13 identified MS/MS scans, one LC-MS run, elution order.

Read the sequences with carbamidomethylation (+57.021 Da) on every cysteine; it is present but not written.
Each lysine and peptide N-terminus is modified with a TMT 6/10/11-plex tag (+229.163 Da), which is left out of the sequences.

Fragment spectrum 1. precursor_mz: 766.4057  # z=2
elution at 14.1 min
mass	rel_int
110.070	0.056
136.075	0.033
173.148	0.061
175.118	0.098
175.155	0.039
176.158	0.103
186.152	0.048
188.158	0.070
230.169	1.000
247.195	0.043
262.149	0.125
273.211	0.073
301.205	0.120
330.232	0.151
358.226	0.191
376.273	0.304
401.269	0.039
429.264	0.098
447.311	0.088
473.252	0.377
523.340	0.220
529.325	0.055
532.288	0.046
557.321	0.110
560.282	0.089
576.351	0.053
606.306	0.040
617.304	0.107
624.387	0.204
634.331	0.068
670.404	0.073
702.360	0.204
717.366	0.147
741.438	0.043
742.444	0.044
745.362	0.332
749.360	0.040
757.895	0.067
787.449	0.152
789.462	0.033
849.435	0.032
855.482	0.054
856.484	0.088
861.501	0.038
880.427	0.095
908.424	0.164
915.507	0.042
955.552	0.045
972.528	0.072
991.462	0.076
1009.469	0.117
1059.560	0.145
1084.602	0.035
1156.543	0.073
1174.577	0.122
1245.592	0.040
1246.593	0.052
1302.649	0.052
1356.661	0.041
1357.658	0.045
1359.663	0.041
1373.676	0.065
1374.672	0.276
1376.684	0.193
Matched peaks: {"136.08": "immonium Y", "230.17": "intact tag", "330.23": "a1", "358.23": "b1", "376.27": "y1", "473.25": "b2", "523.34": "y2", "532.29": "a3", "560.28": "b3", "617.30": "b4", "624.39": "y3", "717.37": "a5", "745.36": "b5", "757.90": "precursor-NH3++", "787.45": "y4", "880.43": "a6", "908.42": "b6", "915.51": "y5", "972.53": "y6", "991.46": "b7-H2O", "1009.47": "b7", "1059.56": "y7", "1156.54": "b8", "1174.58": "y8"}
ID: QDSGQYTFK - 0.99

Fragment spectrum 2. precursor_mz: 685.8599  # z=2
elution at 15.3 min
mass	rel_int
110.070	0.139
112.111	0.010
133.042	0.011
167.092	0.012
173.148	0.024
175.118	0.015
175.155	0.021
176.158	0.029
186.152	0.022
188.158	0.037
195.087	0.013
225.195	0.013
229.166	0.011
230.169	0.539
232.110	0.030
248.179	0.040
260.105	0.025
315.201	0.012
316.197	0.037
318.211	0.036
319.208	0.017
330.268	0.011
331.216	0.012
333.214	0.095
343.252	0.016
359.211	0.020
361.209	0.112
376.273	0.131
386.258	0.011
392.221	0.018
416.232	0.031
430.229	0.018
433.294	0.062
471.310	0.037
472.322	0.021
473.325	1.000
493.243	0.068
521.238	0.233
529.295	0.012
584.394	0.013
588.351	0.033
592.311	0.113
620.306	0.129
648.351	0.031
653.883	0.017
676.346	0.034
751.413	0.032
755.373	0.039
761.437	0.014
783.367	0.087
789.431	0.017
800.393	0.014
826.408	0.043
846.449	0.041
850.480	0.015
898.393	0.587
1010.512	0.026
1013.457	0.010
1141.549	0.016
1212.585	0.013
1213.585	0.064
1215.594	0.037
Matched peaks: {"133.04": "immonium C(cam)", "230.17": "intact tag", "232.11": "int(CV-CO)", "260.11": "int(CV)", "333.21": "a1", "361.21": "b1", "376.27": "y1", "473.33": "y2", "493.24": "a2", "521.24": "b2", "588.35": "y3", "592.31": "a3", "620.31": "b3", "751.41": "y4", "755.37": "a4", "783.37": "b4", "850.48": "y5", "898.39": "b5", "1010.51": "y6"}
ID: MCVYDPK - 0.99

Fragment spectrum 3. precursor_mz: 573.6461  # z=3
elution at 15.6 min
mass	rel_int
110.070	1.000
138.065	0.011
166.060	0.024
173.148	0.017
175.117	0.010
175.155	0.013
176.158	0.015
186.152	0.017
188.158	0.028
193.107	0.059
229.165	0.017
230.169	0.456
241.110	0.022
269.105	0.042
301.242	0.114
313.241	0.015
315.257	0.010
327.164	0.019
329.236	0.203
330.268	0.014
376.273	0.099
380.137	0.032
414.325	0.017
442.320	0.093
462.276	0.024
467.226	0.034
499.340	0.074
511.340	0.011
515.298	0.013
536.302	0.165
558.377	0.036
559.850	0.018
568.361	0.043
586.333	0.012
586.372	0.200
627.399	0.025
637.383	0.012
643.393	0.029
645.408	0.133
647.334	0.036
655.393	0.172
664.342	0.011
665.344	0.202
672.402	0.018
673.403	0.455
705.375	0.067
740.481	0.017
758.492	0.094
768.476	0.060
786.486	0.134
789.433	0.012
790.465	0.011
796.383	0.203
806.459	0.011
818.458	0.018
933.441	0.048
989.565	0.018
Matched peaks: {"110.07": "immonium H", "230.17": "intact tag", "241.11": "int(HM-CO)", "269.11": "int(HM)", "301.24": "a1", "329.24": "b1", "376.27": "y1", "414.33": "a2", "442.32": "b2", "462.28": "b7++", "467.23": "y5++", "499.34": "b3", "536.30": "y2", "558.38": "a4", "568.36": "b4-H2O", "586.37": "b4", "645.41": "a5", "647.33": "y3-H2O", "655.39": "b5-H2O", "665.34": "y3", "673.40": "b5", "758.49": "a6", "768.48": "b6-H2O", "786.49": "b6", "796.38": "y4", "933.44": "y5"}
ID: VLGSSIHMECK - 0.99

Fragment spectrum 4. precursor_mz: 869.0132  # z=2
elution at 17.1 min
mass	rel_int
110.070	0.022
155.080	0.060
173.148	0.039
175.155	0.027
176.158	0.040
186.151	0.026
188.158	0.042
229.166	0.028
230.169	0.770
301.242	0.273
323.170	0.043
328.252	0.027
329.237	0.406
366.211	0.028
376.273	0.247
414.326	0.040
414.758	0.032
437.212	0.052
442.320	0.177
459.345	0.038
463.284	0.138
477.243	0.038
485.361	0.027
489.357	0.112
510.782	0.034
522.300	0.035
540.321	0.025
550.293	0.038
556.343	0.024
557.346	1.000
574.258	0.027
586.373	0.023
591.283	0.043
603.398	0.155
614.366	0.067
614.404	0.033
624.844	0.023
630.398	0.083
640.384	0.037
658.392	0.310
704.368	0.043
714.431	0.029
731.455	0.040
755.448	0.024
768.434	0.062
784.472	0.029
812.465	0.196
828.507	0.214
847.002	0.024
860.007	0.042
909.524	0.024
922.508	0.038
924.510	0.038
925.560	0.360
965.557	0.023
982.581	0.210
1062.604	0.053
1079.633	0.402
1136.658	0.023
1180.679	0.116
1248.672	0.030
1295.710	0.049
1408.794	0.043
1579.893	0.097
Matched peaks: {"155.08": "int(PG)", "230.17": "intact tag", "301.24": "a1", "323.17": "int(PPQ)", "329.24": "b1", "376.27": "y1", "414.33": "a2", "437.21": "int(PPQN)", "442.32": "b2", "463.28": "y6++", "477.24": "int(PGPPQ)", "489.36": "y2", "540.32": "y8++", "550.29": "int(PPQNL)", "557.35": "b3", "586.37": "y3-NH3", "591.28": "int(PGPPQN)", "603.40": "y3", "630.40": "a4", "640.38": "b4-H2O", "658.39": "b4", "714.43": "y4-NH3", "731.46": "y4", "755.45": "b5", "784.47": "a6", "812.47": "b6", "828.51": "y5", "860.01": "precursor-H2O++", "909.52": "b7", "925.56": "y6", "965.56": "y7-NH3", "982.58": "y7", "1062.60": "y8-NH3", "1079.63": "y8", "1180.68": "y9", "1248.67": "b10", "1295.71": "y10", "1408.79": "y11"}
ID: VLDTPGPPQNLK - 0.99

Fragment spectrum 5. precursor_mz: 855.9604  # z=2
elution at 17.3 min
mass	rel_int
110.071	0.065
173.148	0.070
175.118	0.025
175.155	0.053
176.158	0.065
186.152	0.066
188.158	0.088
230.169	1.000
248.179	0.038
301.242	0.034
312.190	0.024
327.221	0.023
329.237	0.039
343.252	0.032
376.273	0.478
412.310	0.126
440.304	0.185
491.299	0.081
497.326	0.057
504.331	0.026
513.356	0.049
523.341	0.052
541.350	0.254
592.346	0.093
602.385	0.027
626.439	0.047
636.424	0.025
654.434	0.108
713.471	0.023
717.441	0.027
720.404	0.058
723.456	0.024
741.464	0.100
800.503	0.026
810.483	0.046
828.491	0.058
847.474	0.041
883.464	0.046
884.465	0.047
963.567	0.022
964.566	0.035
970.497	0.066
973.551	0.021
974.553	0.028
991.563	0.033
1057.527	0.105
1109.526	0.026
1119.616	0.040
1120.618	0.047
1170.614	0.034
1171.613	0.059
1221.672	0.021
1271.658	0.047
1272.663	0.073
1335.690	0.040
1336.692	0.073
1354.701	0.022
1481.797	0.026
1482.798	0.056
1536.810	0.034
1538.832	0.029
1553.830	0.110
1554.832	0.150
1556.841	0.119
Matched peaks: {"230.17": "intact tag", "301.24": "a1", "329.24": "b1", "376.27": "y1", "504.33": "y2", "717.44": "y4"}
ID: VSQMFGDNVQK - 0.90

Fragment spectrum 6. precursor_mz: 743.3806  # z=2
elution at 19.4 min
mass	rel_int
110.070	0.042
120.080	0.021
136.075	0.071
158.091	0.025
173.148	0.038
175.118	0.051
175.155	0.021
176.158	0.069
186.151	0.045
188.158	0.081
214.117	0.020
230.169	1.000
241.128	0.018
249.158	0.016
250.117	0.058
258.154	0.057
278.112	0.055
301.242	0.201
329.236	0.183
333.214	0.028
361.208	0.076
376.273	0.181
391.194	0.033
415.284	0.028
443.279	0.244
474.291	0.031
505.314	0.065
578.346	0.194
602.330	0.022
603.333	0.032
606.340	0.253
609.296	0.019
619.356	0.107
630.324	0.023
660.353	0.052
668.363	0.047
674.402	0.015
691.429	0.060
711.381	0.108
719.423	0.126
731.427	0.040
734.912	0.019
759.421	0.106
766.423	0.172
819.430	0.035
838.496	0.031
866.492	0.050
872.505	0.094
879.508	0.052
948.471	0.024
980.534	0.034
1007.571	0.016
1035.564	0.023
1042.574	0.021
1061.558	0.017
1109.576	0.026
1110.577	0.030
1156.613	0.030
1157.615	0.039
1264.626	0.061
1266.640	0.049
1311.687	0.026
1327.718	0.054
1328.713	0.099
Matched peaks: {"136.08": "immonium Y", "158.09": "y1-NH3", "175.12": "y1", "230.17": "intact tag", "258.15": "y2-CH4SO", "333.21": "a1", "361.21": "b1", "474.29": "b2", "603.33": "b3", "660.35": "b4", "711.38": "precursor-CH4SO++", "731.43": "a5", "759.42": "b5", "819.43": "y7-CH4SO", "872.51": "b6", "948.47": "y8-CH4SO", "1007.57": "a7", "1035.56": "b7", "1061.56": "y9-CH4SO"}
ID: MIEGVLYEM(+15.99)R - 0.90
Probable co-eluting peptide: VNYIFNEK (2+), giving y1 376.27, b2 443.28, y2 505.31, b3 606.34, y3 619.36, b4 719.42, y4 766.42, b5 866.49, y5 879.51, b6 980.53, y6 1042.57, b7 1109.58, y7 1156.61

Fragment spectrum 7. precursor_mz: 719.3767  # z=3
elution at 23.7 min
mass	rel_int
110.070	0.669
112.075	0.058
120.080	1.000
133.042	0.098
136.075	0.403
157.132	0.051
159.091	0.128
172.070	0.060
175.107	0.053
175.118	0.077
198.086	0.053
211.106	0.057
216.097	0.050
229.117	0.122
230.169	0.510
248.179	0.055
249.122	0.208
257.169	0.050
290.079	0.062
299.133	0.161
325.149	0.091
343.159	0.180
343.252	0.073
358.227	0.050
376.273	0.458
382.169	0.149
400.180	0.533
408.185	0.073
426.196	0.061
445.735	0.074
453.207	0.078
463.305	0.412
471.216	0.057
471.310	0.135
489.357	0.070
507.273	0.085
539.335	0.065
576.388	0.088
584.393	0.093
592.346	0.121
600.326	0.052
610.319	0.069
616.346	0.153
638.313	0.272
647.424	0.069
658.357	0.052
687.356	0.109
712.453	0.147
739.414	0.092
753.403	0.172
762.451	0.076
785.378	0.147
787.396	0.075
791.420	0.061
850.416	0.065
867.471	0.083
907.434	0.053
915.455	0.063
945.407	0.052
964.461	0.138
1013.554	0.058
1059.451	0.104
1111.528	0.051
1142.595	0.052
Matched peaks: {"159.09": "immonium W", "175.12": "y1", "230.17": "intact tag", "343.25": "b1", "471.31": "b2", "584.39": "b3", "658.36": "y5", "712.45": "b4", "787.40": "y6", "907.43": "y14++", "915.46": "y7", "1013.55": "b6", "1142.60": "b7"}
ID: IQIQWDEVQEQLQNR - 0.90

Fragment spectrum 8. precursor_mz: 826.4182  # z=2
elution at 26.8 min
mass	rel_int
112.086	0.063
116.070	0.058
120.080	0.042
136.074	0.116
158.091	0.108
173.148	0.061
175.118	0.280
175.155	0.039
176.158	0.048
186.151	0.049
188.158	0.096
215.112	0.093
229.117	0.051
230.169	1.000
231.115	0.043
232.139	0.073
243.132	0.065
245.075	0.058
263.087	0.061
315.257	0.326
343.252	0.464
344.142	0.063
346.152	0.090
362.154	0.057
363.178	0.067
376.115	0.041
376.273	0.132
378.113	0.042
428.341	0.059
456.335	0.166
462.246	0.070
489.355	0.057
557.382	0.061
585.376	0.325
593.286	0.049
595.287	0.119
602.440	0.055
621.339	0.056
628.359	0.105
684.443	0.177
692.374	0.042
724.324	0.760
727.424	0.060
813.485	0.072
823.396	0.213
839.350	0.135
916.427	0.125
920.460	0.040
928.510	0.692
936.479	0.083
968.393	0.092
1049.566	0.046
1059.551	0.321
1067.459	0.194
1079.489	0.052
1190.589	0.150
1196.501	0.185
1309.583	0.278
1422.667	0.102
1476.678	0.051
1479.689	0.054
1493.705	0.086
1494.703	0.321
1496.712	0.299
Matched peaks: {"112.09": "immonium R-NH3", "158.09": "y1-NH3", "175.12": "y1", "215.11": "y2-NH3", "229.12": "int(EV)", "230.17": "intact tag", "231.12": "int(MV)", "232.14": "y2", "243.13": "int(IE)", "245.08": "int(ED)", "263.09": "int(MM)", "315.26": "a1", "343.25": "b1", "344.14": "int(VED)", "346.15": "y3-NH3", "362.15": "int(MMV)", "363.18": "y3", "376.12": "int(EDM)", "378.11": "int(DMM)", "428.34": "a2", "456.34": "b2", "462.25": "y4", "557.38": "a3", "585.38": "b3", "593.29": "y5", "684.44": "b4", "724.32": "y6", "813.49": "b5", "839.35": "y7", "928.51": "b6", "968.39": "y8", "1059.55": "b7", "1067.46": "y9", "1190.59": "b8", "1196.50": "y10", "1309.58": "y11"}
ID: LIEVEDMMVMGR - 0.99

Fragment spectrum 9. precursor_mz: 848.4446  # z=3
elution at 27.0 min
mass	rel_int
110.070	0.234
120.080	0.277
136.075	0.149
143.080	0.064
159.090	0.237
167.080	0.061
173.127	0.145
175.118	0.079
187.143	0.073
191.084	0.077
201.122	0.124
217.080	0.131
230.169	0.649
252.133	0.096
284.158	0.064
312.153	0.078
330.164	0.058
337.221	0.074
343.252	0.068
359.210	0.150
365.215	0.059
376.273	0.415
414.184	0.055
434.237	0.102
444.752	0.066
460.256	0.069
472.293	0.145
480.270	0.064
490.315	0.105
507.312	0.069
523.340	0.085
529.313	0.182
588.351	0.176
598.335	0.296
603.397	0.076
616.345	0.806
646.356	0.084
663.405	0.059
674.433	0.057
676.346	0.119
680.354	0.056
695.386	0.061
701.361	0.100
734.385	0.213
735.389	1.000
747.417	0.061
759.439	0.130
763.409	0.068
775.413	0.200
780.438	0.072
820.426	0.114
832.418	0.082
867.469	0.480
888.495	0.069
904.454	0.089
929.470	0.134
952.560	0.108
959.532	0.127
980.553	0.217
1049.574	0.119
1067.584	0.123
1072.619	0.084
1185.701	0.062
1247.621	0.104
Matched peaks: {"136.08": "immonium Y", "159.09": "immonium W", "230.17": "intact tag", "343.25": "b1", "376.27": "y1", "490.32": "y2", "603.40": "y3", "646.36": "b4", "674.43": "y4", "759.44": "b5", "1247.62": "b10"}
ID: IDSTISQDSAWYTATAINK - 0.90

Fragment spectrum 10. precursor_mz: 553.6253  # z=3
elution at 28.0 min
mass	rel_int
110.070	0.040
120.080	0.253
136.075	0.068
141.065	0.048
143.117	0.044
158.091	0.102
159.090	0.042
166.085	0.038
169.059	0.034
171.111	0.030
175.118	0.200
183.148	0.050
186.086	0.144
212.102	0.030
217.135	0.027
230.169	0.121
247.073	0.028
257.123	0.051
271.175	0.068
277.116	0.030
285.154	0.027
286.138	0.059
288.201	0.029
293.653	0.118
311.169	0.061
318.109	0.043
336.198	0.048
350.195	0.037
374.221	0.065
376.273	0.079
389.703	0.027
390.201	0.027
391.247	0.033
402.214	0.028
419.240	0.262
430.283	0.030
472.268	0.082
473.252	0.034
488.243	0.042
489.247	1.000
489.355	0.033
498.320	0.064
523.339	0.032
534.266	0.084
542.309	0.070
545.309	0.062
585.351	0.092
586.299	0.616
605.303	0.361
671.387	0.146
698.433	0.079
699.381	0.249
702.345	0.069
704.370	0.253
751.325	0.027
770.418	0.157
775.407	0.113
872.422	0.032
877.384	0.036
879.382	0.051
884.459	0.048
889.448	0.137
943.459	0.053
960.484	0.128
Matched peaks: {"143.12": "int(AV-CO)", "158.09": "y1-NH3", "171.11": "int(AV)", "175.12": "y1", "186.09": "int(AN)", "230.17": "intact tag", "247.07": "int(DM)", "257.12": "int(ANA)", "271.18": "y2-NH3", "285.15": "int(NAV)", "286.14": "int(VAD)", "288.20": "y2", "318.11": "int(ADM)", "374.22": "b2", "402.21": "y3-NH3", "419.24": "y3", "489.25": "b3", "534.27": "y4", "586.30": "b4", "605.30": "y5", "671.39": "a5", "699.38": "b5", "704.37": "y6", "770.42": "b6", "775.41": "y7", "872.42": "y8-NH3", "884.46": "b7", "889.45": "y8", "943.46": "y9-NH3", "960.48": "y9"}
ID: SGDPIANAVADMLR - 0.99

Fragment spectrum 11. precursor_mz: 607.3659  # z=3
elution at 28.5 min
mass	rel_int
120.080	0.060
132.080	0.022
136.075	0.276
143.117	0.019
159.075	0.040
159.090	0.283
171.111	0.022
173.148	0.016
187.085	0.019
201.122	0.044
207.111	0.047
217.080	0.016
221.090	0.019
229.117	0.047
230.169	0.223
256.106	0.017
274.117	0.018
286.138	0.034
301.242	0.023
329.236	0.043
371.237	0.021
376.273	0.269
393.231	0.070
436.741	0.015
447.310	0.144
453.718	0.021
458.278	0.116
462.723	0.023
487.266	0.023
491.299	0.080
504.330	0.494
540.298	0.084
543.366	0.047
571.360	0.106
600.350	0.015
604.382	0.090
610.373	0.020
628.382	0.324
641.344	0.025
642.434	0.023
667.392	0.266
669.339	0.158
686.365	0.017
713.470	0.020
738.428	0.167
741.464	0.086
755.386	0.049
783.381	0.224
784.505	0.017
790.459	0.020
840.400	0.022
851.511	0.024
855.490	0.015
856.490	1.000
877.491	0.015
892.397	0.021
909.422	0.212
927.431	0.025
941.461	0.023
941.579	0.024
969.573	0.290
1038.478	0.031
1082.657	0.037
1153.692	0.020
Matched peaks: {"136.08": "immonium Y", "143.12": "int(LG-CO)", "171.11": "int(LG)", "201.12": "int(ID-CO)", "221.09": "int(YG)", "229.12": "int(ID)", "230.17": "intact tag", "286.14": "int(GID)", "301.24": "a1", "329.24": "b1", "376.27": "y1", "447.31": "y2", "458.28": "b2", "504.33": "y3", "543.37": "a3", "571.36": "b3", "610.37": "b4-H2O", "628.38": "b4", "667.39": "y4", "713.47": "a5", "738.43": "y5", "741.46": "b5", "851.51": "y6", "856.49": "b6", "941.58": "a7", "969.57": "b7", "1082.66": "b8", "1153.69": "b9"}
ID: VELGIDLLAYGAK - 0.99

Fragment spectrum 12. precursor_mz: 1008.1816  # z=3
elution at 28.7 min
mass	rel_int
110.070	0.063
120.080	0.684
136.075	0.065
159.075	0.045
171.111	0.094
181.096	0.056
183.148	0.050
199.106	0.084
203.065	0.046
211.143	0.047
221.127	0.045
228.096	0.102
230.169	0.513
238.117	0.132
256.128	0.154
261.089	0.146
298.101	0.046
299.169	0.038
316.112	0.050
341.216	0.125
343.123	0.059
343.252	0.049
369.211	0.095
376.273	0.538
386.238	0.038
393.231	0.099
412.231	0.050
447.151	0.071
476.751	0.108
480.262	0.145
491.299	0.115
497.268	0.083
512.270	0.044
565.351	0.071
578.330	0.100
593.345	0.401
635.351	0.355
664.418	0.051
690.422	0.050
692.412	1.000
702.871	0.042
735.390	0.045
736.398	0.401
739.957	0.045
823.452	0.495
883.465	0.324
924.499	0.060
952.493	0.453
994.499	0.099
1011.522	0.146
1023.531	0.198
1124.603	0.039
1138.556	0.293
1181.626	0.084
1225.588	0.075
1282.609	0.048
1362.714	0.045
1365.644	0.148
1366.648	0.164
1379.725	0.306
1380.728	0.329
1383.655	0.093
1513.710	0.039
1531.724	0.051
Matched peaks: {"120.08": "immonium F", "136.08": "immonium Y", "159.08": "int(GT)", "171.11": "int(GL)", "181.10": "int(PT-H2O)", "183.15": "int(LP-CO)", "199.11": "int(PT)", "203.07": "int(DS)", "211.14": "int(LP)", "230.17": "intact tag", "238.12": "int(PTG-H2O)", "256.13": "int(PTG)", "261.09": "int(ME)", "298.10": "int(EAD-H2O)", "299.17": "int(GLQ)", "316.11": "int(EAD)", "369.21": "int(LPTG)", "376.27": "y1", "393.23": "b1", "447.15": "int(MEAD)", "480.26": "b2", "491.30": "y2", "497.27": "int(PTGLQ)", "565.35": "a3", "578.33": "y3", "593.35": "b3", "635.35": "y4", "664.42": "a4", "692.41": "b4", "736.40": "y5", "823.45": "b5", "883.47": "y6", "924.50": "a6", "952.49": "b6", "994.50": "y7-NH3", "1011.52": "y7", "1023.53": "b7", "1124.60": "y8", "1138.56": "b8", "1181.63": "y9", "1225.59": "b9", "1282.61": "b10", "1365.64": "b11-H2O", "1366.65": "b11-H2O 13C", "1379.73": "y11", "1380.73": "y11 13C", "1383.66": "b11"}
ID: YSLVMEADSGTFLPTGLQFTGSDK - 0.99

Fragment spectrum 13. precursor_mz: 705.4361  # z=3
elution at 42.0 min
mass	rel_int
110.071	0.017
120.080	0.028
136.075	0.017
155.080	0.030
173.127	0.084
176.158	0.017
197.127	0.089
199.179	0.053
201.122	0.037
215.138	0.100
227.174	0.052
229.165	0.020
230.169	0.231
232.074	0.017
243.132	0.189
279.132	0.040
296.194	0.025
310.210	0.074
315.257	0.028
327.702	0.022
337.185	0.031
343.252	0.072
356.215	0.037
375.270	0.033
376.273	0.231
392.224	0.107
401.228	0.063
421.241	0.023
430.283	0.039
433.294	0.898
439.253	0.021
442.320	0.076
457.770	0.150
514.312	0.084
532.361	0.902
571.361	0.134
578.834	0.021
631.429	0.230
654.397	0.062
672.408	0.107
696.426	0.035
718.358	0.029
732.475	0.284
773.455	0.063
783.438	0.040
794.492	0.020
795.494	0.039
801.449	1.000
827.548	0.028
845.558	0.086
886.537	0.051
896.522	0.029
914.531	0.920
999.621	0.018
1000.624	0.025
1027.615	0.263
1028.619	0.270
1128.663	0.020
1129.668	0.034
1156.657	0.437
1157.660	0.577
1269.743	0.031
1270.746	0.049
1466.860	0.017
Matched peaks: {"173.13": "int(TV-CO)", "197.13": "int(LT-H2O)", "199.18": "int(LL-CO)", "201.12": "int(TV)", "215.14": "int(LT)", "227.17": "int(LL)", "230.17": "intact tag", "243.13": "int(EL)", "315.26": "a1", "343.25": "b1", "356.22": "int(ELL)", "376.27": "y1", "433.29": "y2", "442.32": "b2", "532.36": "y3", "571.36": "b3", "631.43": "y4", "654.40": "b4-H2O", "672.41": "b4", "732.48": "y5", "773.46": "a5", "783.44": "b5-H2O", "801.45": "b5", "827.55": "y6-H2O", "845.56": "y6", "886.54": "a6", "896.52": "b6-H2O", "914.53": "b6", "999.62": "a7", "1027.62": "b7", "1028.62": "b7 13C", "1128.66": "a8", "1156.66": "b8", "1157.66": "b8 13C", "1269.74": "b9", "1270.75": "b9 13C"}
ID: LVETELLEILTVVGK - 0.99

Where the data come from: Enzyme: trypsin. Tandem mass spectra were obtained by HCD.